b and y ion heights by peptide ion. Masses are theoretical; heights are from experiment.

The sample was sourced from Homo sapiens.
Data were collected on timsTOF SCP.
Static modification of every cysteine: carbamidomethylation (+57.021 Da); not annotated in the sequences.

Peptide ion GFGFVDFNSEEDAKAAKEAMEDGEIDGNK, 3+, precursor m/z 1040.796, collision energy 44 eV
[262.119, 66] "b3+";
[318.177, 98] "y3+";
[409.187, 40] "b4+";
[433.204, 57] "y4+";
[508.255, 100] "b5+";
[623.282, 83] "b6+";
[718.322, 73] "y13++";
[732.352, 45] "y7+";
[753.841, 87] "y14++";
[770.351, 43] "b7+";
[789.359, 81] "y15++";
[946.439, 83] "y18++";
[971.426, 40] "b9+";
[1007.463, 94] "b19++";
[1072.983, 59] "b20++";
[1176.019, 17] "y22++";
[1356.601, 17] "y25++"

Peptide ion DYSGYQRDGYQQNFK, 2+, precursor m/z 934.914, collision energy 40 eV
[294.181, 75] "y2+";
[408.224, 100] "y3+";
[664.341, 78] "y5+";
[827.405, 67] "y6+";
[1333.544, 67] "b11+"

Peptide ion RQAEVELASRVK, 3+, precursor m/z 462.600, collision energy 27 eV
[285.167, 22] "b2+";
[337.221, 29] "y6++";
[356.204, 55] "b3+";
[357.182, 6] "b6++";
[402.282, 19] "y3+";
[485.247, 70] "b4+";
[489.314, 51] "y4+";
[560.352, 90] "y5+";
[570.810, 20] "b10++";
[584.315, 100] "b5+";
[673.436, 70] "y6+";
[713.358, 68] "b6+";
[802.478, 36] "y7+";
[826.442, 24] "b7+"

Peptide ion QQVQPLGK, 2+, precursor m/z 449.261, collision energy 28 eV
[317.218, 33] "y3+";
[356.193, 60] "b3+";
[414.271, 100] "y4+";
[542.330, 37] "y5+";
[641.398, 87] "y6+";
[694.388, 49] "b6+";
[769.457, 17] "y7+"

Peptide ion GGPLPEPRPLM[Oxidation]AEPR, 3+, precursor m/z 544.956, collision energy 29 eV
[272.172, 72] "y2+";
[325.187, 30] "b4+";
[493.266, 69] "y8++";
[541.792, 100] "y9++";
[606.314, 56] "y10++";
[648.335, 54] "b7+";
[654.840, 86] "y11++";
[711.382, 51] "y12++";
[829.424, 59] "y7+"

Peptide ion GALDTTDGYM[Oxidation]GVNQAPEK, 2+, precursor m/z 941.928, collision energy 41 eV
[444.245, 12] "y4+";
[572.304, 96] "y5+";
[674.299, 49] "b7+";
[842.437, 29] "y8+";
[894.384, 100] "b9+"

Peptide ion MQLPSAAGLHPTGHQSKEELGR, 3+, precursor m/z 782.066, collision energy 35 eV
[260.106, 76] "b2+";
[345.224, 56] "y3+";
[373.190, 100] "b3+";
[470.243, 22] "b4+";
[603.310, 42] "y5+";
[628.312, 25] "b6+";
[669.842, 37] "y12++";
[731.405, 39] "y6+";
[738.371, 9] "y13++";
[756.371, 47] "b8+";
[763.880, 58] "b15++";
[794.913, 40] "y14++";
[823.424, 61] "y15++";
[869.455, 35] "b9+";
[871.444, 50] "b17++";
[894.461, 48] "y17++";
[986.503, 54] "y19++";
[1006.514, 44] "b10+";
[1043.045, 31] "y20++"

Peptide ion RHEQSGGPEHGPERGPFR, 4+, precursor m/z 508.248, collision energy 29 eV
[212.109, 55] "b3++";
[276.138, 100] "b4++";
[319.654, 63] "b5++";
[322.187, 74] "y2+";
[423.210, 65] "b3+";
[429.733, 74] "y7++";
[458.243, 44] "y8++";
[476.262, 88] "y4+";
[489.723, 53] "b9++";
[526.773, 78] "y9++";
[558.253, 43] "b10++";
[591.294, 60] "y10++";
[632.363, 69] "y5+";
[638.300, 57] "b5+";
[639.821, 33] "y11++";
[668.331, 41] "y12++";
[695.322, 26] "b6+";
[696.842, 34] "y13++";
[740.358, 38] "y14++";
[752.343, 61] "b7+";
[804.387, 69] "y15++";
[806.372, 57] "b15++";
[849.396, 61] "b8+";
[868.909, 35] "y16++"

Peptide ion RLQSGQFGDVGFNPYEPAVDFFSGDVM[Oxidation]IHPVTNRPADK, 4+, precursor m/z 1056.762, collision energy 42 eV
[401.214, 78] "y7++";
[499.275, 92] "y9++";
[544.778, 100] "b10++";
[646.823, 77] "b12++";
[670.363, 42] "b6+";
[833.422, 60] "y15++";
[898.424, 82] "b16++";
[1088.548, 69] "b10+";
[1215.099, 50] "y22++";
[1406.681, 53] "b13+"

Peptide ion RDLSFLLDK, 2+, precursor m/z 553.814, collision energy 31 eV
[262.140, 87] "y2+";
[272.135, 100] "b2+";
[375.224, 53] "y3+";
[472.251, 89] "b4+";
[488.308, 50] "y4+";
[619.320, 62] "b5+";
[732.404, 65] "b6+";
[835.492, 84] "y7+";
[845.488, 92] "b7+";
[960.515, 20] "b8+"

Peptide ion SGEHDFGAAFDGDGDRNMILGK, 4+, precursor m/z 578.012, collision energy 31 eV
[317.218, 66] "y3+";
[430.302, 49] "y4+";
[526.189, 40] "b5+";
[645.809, 56] "y12++";
[719.343, 100] "y13++";
[730.279, 80] "b7+";
[754.862, 24] "y14++";
[801.316, 58] "b8+";
[1175.584, 42] "y11+"